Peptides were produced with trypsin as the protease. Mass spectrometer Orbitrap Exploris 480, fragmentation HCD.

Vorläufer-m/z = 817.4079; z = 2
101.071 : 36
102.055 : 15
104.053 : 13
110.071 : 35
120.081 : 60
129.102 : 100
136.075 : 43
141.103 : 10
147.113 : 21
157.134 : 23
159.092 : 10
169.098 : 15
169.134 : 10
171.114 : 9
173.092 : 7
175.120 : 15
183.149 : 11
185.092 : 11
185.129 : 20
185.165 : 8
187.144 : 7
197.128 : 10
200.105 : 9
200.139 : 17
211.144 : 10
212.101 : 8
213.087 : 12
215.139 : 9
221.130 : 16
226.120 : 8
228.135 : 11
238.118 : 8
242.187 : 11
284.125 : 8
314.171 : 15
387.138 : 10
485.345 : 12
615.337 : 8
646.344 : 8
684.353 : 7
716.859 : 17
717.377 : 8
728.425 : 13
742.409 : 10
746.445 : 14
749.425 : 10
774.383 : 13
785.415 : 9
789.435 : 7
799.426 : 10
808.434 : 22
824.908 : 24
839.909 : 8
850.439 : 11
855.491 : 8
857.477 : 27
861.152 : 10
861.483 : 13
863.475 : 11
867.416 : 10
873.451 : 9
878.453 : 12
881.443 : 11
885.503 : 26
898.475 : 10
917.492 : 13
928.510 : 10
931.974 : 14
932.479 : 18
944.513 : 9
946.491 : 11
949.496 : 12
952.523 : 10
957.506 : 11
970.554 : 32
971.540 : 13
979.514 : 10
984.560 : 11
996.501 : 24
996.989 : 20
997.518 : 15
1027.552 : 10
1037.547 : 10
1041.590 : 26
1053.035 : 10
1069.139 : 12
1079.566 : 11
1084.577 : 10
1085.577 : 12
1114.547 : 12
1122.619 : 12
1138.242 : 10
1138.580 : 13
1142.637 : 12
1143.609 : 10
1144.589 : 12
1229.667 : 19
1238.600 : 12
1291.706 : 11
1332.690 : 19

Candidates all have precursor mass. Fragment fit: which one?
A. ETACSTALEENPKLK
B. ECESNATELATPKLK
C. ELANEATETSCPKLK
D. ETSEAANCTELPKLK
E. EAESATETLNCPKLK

Answer: A
In terms of matched b and y ions, the counts are 10 for A, 2 for B, 3 for C, 2 for D and 3 for E.

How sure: very high, 99%
Fragment ions: 102.055 [a1]; 129.102 [y1-H2O]; 147.113 [y1]; 213.087 [b2-H2O]; 242.187 [y2-H2O]; 284.125 [b3-H2O]; 387.138 [b4-H2O]; 485.345 [y4]; 615.337 [y11^2]; 728.425 [y6]; 857.477 [y7]; 970.554 [y8]; 1041.590 [y9]; 1142.637 [y10]; 1229.667 [y11]; 1332.690 [y12]